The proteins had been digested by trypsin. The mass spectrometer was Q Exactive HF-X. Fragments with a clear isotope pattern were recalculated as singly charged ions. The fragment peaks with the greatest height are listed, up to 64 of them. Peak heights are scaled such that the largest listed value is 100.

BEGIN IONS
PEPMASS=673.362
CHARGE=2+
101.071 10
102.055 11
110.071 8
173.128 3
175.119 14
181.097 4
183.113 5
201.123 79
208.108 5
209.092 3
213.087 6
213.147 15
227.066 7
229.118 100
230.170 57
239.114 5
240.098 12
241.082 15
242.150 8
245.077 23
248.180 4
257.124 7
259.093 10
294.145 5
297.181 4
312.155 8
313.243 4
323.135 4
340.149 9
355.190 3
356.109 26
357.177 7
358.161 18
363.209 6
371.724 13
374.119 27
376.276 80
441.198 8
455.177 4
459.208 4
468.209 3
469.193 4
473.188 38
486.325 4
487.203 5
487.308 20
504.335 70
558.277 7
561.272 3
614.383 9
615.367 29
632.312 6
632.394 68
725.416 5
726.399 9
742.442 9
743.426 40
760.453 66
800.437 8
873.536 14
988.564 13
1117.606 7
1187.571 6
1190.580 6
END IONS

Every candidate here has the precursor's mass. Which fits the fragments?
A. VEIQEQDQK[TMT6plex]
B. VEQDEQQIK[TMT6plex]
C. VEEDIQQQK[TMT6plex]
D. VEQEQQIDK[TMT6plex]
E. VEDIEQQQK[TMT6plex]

C

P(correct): 99%
Peak annotations: b_2+ at 229.12, y_1+ at 376.28, a_2+ at 201.12, y_2+ at 504.34, y_3+ at 632.39, y_4+ at 760.45, whole tag at 230.17, y_4-NH3+ at 743.43, b_4+ at 473.19, y_3-NH3+ at 615.37, int(EED) at 374.12, int(EED-H2O) at 356.11, int(ED) at 245.08, y_2-NH3+ at 487.31, b_3+ at 358.16, int(EE-H2O) at 241.08, y_5+ at 873.54, y_6+ at 988.56, imm. E at 102.06, int(EE) at 259.09, imm. Q at 101.07, y_3-H2O+ at 614.38, y_4-H2O+ at 742.44, b_3-H2O+ at 340.15, int(IQ) at 242.15, y_7+ at 1117.61, int(QQ) at 257.12, int(DIQ) at 357.18, int(ED-H2O) at 227.07, int(EEDI) at 487.20, y_2-H2O+ at 486.33, b_4-H2O+ at 455.18